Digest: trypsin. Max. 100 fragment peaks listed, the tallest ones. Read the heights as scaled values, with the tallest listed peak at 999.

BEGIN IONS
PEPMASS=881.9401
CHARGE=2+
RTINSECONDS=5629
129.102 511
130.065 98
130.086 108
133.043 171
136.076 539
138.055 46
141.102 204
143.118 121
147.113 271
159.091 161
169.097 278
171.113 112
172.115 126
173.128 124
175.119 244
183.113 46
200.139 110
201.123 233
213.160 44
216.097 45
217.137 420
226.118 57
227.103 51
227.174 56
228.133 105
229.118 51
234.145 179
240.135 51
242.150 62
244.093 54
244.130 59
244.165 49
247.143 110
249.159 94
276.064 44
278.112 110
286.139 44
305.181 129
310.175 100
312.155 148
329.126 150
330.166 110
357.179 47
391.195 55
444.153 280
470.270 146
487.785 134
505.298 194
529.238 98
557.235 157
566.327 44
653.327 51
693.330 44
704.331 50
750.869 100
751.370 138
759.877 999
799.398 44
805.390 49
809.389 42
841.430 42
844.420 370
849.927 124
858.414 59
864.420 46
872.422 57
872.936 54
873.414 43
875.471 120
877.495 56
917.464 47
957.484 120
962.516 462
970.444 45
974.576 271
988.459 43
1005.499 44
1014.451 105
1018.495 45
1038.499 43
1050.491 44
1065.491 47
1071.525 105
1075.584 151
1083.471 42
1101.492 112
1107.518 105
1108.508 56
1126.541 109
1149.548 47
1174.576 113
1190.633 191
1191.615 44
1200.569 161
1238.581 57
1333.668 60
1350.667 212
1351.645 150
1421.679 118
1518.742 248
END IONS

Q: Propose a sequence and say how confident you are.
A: MIPAC[Carbamidomethyl]DLSEQISLASK (prob. 0.99)

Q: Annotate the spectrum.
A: 147.113 (y1) | 234.145 (y2) | 305.181 (y3) | 505.298 (y5) | 875.471 (y8) | 962.516 (y9) | 1075.584 (y10) | 1190.633 (y11) | 1350.667 (y12) | 1421.679 (y13) | 1518.742 (y14) | 759.877 (y14++) | 129.102 (y1-H2O) | 130.086 (y1-NH3) | 750.869 (y14-H2O++) | 751.370 (y14-NH3++) | 217.137 (a2) | 872.936 (parent-H2O++) | 873.414 (parent-NH3++) | 312.155 (int LSE-H2O) | 329.126 (int PAC[Carbamidomethyl]) | 330.166 (int LSE) | 444.153 (int PAC[Carbamidomethyl]D) | 557.235 (int PAC[Carbamidomethyl]DL) | 133.043 (imm. C(cam))

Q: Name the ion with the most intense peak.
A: Peak m/z 759.877 -> y14++: the last 14 residues (PACDLSEQISLASK), charge 2+.

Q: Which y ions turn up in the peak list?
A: y1, y2, y3, y5, y8, y9, y10, y11, y12, y13 and y14.

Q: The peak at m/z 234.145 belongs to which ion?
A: You are looking at y2 at m/z 234.145, which corresponds to the last 2 residues (SK), charge 1+.